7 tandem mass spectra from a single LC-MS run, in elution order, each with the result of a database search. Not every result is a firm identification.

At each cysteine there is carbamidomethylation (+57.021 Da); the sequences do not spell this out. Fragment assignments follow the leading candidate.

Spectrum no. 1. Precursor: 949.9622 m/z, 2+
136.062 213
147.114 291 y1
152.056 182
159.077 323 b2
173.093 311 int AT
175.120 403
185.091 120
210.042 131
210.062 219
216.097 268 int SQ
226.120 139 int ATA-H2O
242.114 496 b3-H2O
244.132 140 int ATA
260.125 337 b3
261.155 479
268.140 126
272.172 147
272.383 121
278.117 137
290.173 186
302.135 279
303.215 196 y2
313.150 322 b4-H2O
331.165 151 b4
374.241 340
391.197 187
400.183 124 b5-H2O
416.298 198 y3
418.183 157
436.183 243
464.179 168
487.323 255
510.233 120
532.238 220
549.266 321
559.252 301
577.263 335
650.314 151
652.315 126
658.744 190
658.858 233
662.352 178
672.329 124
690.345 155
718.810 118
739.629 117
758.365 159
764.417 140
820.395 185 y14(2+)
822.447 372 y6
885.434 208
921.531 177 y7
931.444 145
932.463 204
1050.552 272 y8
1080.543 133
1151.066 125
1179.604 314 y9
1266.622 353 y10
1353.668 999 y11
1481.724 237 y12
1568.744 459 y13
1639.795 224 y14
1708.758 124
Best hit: SATASQSSEEVNYEIRK
Probability: 99%

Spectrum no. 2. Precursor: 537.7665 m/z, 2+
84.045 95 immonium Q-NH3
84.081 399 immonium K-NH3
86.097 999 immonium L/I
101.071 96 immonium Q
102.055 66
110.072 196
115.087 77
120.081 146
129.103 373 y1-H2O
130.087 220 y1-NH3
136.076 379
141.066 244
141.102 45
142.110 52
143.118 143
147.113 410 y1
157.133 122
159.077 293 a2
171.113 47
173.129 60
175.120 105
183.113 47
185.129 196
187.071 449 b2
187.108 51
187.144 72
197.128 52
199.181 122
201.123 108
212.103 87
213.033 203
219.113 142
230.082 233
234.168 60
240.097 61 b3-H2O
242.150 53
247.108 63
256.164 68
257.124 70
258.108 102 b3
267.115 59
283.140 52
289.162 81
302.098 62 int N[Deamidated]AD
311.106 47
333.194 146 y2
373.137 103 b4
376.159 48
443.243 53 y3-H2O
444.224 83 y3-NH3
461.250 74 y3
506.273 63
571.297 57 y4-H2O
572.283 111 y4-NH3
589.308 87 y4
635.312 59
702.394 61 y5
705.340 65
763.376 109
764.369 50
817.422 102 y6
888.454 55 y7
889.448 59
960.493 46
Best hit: AN[Deamidated]ADIQQWK
Probability: 98%

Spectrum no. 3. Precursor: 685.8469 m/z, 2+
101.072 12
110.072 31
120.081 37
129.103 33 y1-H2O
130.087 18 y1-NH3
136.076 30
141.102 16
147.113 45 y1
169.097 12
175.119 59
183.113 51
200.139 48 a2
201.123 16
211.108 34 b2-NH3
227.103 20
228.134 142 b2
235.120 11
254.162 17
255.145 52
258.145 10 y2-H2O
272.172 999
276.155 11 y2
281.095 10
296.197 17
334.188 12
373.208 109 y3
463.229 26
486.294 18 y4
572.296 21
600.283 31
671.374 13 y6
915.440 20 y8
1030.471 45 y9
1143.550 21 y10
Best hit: LNIDDEANLPEK
Probability: 99%

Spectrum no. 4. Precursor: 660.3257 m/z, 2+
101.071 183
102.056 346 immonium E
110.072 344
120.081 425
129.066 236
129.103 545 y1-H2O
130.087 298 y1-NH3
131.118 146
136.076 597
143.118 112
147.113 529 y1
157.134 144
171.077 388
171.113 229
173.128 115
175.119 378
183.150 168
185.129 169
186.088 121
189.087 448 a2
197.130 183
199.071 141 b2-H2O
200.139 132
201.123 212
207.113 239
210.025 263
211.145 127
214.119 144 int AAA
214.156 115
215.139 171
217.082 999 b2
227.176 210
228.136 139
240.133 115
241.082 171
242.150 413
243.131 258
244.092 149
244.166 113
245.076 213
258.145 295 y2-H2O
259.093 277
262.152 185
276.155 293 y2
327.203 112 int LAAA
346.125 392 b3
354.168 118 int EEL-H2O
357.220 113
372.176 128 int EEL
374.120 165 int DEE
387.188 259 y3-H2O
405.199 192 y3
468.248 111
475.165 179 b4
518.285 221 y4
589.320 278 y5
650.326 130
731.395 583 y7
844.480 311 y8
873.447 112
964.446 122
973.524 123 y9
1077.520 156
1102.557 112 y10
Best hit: TDEELAAALEEK at M+1
Probability: 99%

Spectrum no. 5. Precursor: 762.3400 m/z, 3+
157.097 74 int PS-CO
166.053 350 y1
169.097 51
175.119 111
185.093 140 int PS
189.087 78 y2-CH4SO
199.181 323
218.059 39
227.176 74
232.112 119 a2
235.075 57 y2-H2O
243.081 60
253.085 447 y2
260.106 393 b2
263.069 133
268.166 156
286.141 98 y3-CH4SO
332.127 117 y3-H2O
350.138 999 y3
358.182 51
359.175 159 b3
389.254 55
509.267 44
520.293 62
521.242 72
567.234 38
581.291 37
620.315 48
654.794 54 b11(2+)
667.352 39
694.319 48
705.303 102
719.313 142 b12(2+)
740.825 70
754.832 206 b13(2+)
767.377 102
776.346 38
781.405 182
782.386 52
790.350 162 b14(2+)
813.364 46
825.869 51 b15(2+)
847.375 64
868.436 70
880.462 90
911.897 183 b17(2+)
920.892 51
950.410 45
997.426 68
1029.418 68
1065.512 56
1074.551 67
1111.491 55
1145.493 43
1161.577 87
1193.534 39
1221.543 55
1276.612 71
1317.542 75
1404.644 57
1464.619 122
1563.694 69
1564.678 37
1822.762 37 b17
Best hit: VCVFGDQHHLDEAAAGDIPSM[Oxidation]
Probability: 99%

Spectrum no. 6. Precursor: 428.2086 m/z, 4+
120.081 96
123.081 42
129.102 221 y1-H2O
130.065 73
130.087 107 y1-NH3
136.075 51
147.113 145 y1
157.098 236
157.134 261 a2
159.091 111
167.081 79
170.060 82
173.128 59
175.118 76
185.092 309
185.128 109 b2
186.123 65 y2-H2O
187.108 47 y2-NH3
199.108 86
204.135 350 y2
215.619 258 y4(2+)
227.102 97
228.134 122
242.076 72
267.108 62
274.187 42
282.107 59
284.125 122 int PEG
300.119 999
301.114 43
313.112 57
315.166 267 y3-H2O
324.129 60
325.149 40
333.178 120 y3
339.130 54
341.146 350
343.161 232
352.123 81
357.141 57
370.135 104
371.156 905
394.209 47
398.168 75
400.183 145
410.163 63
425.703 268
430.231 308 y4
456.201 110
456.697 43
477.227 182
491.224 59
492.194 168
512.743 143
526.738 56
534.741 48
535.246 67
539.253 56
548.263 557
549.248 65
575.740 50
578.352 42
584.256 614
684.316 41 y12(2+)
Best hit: ALASIEINMADIPEGK and a calcium ion in place of two protons (+37.947 Da), position not fixed by the fragments
Probability: 40%
Close rivals: another sequence or form (prob. 60%)

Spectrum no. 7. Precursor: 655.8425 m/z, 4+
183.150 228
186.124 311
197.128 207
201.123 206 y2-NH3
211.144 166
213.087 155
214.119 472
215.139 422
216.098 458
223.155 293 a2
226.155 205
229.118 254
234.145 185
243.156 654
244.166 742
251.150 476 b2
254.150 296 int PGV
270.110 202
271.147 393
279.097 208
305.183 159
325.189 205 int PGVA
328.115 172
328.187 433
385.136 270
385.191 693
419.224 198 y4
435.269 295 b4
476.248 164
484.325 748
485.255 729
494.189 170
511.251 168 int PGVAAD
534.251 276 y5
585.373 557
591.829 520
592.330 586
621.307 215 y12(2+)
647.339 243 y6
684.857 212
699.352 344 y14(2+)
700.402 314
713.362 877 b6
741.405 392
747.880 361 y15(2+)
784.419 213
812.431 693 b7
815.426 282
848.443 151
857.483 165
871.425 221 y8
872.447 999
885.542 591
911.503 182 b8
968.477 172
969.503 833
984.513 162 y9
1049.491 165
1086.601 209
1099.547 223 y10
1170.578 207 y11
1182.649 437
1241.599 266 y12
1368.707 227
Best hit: HLALYDVVNTPGVAADLSHIDSNAK
Probability: 99%

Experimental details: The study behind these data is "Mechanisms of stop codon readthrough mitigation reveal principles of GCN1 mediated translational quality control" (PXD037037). The study covers Caenorhabditis elegans and Homo sapiens. Digestion of the proteins employed trypsin. Peptides were fragmented with HCD and the spectra were recorded on Q Exactive HF.